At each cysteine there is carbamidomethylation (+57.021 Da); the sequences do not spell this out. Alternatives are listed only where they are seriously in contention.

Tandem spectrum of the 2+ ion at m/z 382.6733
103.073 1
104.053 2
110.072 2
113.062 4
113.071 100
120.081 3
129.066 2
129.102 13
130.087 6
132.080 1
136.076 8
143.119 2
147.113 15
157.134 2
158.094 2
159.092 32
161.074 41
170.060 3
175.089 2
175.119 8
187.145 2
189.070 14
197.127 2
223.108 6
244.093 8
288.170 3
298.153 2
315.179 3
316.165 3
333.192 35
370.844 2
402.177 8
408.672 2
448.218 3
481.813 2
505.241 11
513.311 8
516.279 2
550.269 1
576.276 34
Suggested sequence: GMAGDWK
Posterior probability: 99%
Mods: none; Mass error: -0.3 ppm; Share of listed intensity explained: 55%; Bonds covered: 5 of 6; Measured neutral mass: 763.332 Da
Fragment assignments:
161.074 → a2
333.192 → y2
576.276 → y5
159.092 → imm. W
147.113 → y1
189.070 → b2
129.102 → y1-H2O
505.241 → y4
244.093 → int. AGD
130.087 → y1-NH3
316.165 → y2-NH3
448.218 → y3
315.179 → y2-H2O
129.066 → int. AG
104.053 → imm. M

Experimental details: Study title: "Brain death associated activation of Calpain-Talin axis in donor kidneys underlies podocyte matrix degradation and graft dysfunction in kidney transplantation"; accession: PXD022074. Sample from Homo sapiens. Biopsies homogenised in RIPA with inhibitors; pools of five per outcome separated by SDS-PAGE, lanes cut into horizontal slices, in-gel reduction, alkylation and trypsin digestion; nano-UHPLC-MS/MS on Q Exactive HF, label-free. The sample: run type: fraction series; material: kidney cortex biopsy, pooled; fraction: gel slice 17. Protein digestion was performed with trypsin. What were the spectra measured on? Q Exactive HF.